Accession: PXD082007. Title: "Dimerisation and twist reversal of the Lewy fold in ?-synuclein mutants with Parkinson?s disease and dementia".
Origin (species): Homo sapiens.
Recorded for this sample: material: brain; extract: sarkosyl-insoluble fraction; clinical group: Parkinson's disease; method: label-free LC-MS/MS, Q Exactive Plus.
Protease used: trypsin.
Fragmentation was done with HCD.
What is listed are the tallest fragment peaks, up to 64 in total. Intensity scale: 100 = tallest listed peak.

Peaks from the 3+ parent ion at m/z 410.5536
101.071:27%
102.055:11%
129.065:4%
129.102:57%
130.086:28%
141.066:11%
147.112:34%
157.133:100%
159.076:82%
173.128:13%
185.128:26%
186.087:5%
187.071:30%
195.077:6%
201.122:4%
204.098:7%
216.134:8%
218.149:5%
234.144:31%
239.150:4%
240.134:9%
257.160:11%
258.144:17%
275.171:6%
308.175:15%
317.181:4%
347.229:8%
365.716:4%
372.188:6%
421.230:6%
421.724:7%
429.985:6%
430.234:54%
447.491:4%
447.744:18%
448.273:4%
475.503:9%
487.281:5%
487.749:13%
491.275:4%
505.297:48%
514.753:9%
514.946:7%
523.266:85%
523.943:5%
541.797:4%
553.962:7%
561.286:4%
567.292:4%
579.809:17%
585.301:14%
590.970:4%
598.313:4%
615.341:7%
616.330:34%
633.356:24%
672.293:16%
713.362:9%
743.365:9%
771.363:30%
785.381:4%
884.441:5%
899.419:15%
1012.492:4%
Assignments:
mz,ion
157.13,a2+
523.27,y9++
129.10,y1-H2O+
430.23,y7++
147.11,y1+
130.09,y1-NH3+
101.07,imm(Q)
185.13,b2+
579.81,y10++
258.14,y2-NH3+
487.75,y8++
102.06,imm(E)
257.16,y2-H2O+
514.75,y9-NH3++
421.72,y7-NH3++
275.17,y2+
421.23,y7-H2O++
785.38,b7+
365.72,y6++
Putative peptide: ALADEREAVQK
Estimated confidence: firm, 99%
Mods: none
Precursor mass error: -1.8 ppm
Matched intensity: 48%